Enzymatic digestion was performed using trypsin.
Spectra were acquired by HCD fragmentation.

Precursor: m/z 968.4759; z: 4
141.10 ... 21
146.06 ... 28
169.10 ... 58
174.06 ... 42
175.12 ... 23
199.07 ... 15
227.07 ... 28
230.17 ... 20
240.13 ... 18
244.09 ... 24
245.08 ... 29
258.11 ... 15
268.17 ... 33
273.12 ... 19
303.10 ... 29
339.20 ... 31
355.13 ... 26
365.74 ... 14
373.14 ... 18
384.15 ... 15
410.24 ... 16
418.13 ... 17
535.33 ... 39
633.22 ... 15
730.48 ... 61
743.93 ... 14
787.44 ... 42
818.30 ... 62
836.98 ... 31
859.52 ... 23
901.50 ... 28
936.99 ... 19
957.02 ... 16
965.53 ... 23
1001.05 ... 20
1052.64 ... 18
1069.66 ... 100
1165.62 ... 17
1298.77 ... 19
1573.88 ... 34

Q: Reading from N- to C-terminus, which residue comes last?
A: R = arginine.

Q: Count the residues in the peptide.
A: Length: 35 residues.

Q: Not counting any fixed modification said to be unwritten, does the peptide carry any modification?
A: Reportable modification: yes; acetylation on the N-terminus and a TMT 6/10/11-plex tag on K34.

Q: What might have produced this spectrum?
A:
1. (ac)-MEDQSNAAPAVAAENGGNTAQEVSSTTQPIEPTK(tmt)R (90%)

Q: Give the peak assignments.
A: 141.10 = AP-CO internal | 146.06 = a1 | 169.10 = AP internal | 174.06 = b1 | 175.12 = y1 | 227.07 = ED-H2O internal | 230.17 = intact tag | 240.13 = AAP internal | 244.09 = DQ internal | 245.08 = ED internal | 258.11 = QE internal | 268.17 = PAV internal | 273.12 = SNA internal | 303.10 = b2 | 339.20 = QPI internal | 355.13 = EDQ-H2O internal | 365.74 = y4²⁺ | 373.14 = EDQ internal | 410.24 = PAVAA internal | 418.13 = b3 | 535.33 = y7²⁺ | 633.22 = b5 | 730.48 = y4 | 743.93 = y11²⁺ | 787.44 = y12²⁺ | 818.30 = b7 | 836.98 = y13²⁺ | 859.52 = y5 | 901.50 = y14²⁺ | 957.02 = y15-NH3²⁺ | 965.53 = y15²⁺ | 1001.05 = y16²⁺ | 1052.64 = y7-NH3 | 1069.66 = y7 | 1165.62 = y20²⁺ | 1298.77 = y9 | 1573.88 = y12

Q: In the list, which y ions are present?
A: y1, y4, y5, y7, y9, y11, y12, y13, y14, y15, y16 and y20.